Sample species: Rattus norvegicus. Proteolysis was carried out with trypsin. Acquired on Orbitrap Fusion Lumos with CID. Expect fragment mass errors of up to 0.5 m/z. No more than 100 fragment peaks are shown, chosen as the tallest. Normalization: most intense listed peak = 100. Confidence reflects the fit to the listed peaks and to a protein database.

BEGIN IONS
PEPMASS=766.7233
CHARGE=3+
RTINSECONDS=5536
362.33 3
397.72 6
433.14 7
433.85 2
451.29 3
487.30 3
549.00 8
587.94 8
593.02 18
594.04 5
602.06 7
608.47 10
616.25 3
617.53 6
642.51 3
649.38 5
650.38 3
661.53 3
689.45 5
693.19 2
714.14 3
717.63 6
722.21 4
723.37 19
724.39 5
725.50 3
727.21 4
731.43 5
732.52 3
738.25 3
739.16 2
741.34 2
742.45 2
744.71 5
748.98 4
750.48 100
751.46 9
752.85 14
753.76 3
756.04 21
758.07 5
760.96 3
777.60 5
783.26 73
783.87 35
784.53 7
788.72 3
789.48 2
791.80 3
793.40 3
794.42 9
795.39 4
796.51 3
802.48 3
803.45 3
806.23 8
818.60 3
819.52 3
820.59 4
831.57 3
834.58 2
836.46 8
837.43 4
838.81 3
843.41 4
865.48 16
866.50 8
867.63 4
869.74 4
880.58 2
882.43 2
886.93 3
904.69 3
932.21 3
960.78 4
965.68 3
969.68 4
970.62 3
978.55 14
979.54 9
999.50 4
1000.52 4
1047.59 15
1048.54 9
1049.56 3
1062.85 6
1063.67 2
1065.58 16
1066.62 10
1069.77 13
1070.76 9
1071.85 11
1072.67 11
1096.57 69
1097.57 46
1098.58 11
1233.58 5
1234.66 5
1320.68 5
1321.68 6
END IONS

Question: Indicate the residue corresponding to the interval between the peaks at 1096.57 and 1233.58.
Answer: A residue mass of 137.06, that of histidine (H), matches the observed gap of 137.01.

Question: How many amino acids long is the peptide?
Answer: The peptide has 18 residues.

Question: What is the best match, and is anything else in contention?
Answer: (tmtpro)-MSAEAALSHPYFQSLGER [very high, 99%]

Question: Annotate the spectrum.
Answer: 1096.57 -> y9 | 1097.57 -> y9 M+1 | 723.37 -> b4 | 593.02 -> b9-H2O 2+ or y16 3+ | 1065.58 -> b8 | 865.48 -> b6 | 1047.59 -> b8-H2O | 978.55 -> b7 | 752.85 -> y13 2+ | 608.47 -> y10-H2O 2+ | 1066.62 -> b8 M+1 | 1048.54 -> b8-H2O M+1 | 979.54 -> b7 M+1 | 794.42 -> b5 | 549.00 -> y9 2+ | 866.50 -> b6 M+1 | 836.46 -> y7 | 689.45 -> y6 | 1320.68 -> y11 | 1233.58 -> y10 | 724.39 -> b4 M+1 | 1234.66 -> y10 M+1 | 999.50 -> y8 | 795.39 -> b5 M+1